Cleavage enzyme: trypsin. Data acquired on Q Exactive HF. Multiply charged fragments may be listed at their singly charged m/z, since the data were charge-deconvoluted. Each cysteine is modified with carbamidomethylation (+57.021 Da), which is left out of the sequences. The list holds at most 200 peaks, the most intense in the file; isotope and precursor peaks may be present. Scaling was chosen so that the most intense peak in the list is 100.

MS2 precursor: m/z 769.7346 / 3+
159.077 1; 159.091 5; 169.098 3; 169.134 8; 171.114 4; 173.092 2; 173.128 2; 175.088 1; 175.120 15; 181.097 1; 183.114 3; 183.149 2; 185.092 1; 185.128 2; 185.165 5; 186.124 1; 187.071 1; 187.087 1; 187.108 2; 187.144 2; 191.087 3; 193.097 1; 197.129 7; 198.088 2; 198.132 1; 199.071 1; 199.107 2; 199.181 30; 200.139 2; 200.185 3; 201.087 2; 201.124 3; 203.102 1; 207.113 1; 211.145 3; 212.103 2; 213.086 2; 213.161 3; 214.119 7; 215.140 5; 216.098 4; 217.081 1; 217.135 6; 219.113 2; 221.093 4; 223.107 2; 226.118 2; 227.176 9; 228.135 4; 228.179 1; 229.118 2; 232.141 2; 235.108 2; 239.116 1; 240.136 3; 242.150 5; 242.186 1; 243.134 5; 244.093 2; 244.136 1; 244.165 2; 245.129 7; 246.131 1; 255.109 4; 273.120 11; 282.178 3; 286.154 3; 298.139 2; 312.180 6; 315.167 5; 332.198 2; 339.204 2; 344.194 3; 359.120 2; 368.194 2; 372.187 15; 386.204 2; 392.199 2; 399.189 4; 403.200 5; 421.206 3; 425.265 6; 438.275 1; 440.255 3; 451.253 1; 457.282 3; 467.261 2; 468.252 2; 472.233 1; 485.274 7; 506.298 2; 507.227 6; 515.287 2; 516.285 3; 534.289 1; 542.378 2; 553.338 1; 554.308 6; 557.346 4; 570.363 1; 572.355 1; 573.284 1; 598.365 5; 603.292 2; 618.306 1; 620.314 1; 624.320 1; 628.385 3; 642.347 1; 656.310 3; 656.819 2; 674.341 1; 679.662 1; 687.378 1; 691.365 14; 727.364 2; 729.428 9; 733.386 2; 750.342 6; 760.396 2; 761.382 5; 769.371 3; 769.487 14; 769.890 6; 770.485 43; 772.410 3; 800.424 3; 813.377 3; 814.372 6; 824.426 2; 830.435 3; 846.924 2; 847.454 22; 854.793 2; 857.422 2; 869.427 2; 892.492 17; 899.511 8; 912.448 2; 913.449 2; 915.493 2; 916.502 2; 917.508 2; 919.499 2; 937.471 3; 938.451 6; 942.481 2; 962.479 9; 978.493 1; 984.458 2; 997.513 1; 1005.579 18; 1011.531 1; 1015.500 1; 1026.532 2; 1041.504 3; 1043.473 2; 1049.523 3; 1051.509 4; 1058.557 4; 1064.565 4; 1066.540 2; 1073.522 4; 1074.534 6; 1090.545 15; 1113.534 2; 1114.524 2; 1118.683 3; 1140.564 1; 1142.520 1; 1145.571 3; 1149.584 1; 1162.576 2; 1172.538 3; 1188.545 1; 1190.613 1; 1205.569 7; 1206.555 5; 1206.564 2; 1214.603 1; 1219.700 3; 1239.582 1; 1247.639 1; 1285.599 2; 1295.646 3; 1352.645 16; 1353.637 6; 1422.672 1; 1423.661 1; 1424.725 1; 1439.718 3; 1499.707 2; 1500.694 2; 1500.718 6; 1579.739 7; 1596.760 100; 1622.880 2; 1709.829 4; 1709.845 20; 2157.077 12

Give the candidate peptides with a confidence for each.
LIGSQVLPFFDQDGVHEIHR (confidence 0.99)

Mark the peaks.
1596.760: y13
199.181: a2
847.454: y7
1709.845: y14
1352.645: y11
1090.545: y9
175.120: y1
372.187: internal-GSQV
691.365: y5
273.120: internal-GSQ
227.176: b2
962.479: y8
245.129: internal-PF
1579.739: y13-NH3
1205.569: y10
507.227: internal-PFFD
1500.718: b14-NH3
554.308: y4
217.135: internal-PF-CO
312.180: y2
1353.637: y11 13C
425.265: y3
315.167: internal-SQV
185.165: internal-VL-CO
243.134: internal-EI
598.365: b6
215.140: internal-EI-CO
1073.522: y9-NH3
216.098: internal-SQ
228.135: internal-QV
171.114: internal-IG
255.109: internal-GSQ-H2O
200.185: a2 13C
213.161: internal-VL
211.145: internal-LP
830.435: y7-NH3
457.282: internal-VLPF
392.199: internal-PFF
183.149: internal-LP-CO
200.139: internal-QV-CO
1499.707: y12
359.120: internal-DQD
846.924: y14-NH3++
198.088: internal-SQ-H2O
244.093: internal-DQ
1206.564: y10 13C
386.204: internal-IGSQ
603.292: y10++
570.363: a6
246.131: internal-PF 13C
228.179: b2 13C
438.275: internal-QVLP
244.136: internal-EI 13C
1188.545: y10-NH3
674.341: y5-NH3

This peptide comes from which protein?
Oligo-1,6-glucosidase (malL2, A0ABY3Z7R1), residues 236 to 255.

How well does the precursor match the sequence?
That is an error of +0.5 ppm, since the calculated m/z is 769.7342.

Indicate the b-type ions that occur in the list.
b2 and b6.